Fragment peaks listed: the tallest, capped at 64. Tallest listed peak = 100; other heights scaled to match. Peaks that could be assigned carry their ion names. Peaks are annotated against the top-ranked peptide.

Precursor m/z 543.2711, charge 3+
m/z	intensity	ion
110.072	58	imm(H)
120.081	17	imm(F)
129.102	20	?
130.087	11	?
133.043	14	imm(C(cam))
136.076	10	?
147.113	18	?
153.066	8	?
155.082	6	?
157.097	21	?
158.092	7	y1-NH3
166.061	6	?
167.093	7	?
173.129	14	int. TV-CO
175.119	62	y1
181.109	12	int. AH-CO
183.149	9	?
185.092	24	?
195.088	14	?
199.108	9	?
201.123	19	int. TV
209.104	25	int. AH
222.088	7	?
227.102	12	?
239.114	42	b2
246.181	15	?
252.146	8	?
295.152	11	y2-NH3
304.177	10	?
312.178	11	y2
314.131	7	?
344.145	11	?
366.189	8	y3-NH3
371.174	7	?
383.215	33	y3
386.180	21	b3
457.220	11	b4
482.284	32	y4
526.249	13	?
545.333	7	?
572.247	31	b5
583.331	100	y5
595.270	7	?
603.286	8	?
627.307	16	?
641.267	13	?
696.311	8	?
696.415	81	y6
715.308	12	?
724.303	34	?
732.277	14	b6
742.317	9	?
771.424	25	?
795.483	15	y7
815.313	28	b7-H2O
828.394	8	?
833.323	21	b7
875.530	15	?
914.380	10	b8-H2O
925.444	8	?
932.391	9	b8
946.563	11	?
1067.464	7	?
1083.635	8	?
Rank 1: THFADC(+57.02)TVITVAHR [tentative]; THFADC(+57.02)TVLTVAHR [tentative]
Neutral mass: 1626.791 Da

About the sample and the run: The study covers Spodoptera frugiperda and Trichoplusia ni. Conditions of this sample: strain: Sf21; material: cells; extract: tryptic peptides, high pH reversed-phase prefractionated; method: MaxQuant Andromeda peak list, HCD FTMS. The digest was prepared with trypsin. Peaks come from MaxQuant's processed lists, in which most multiply charged fragments are given as 1+.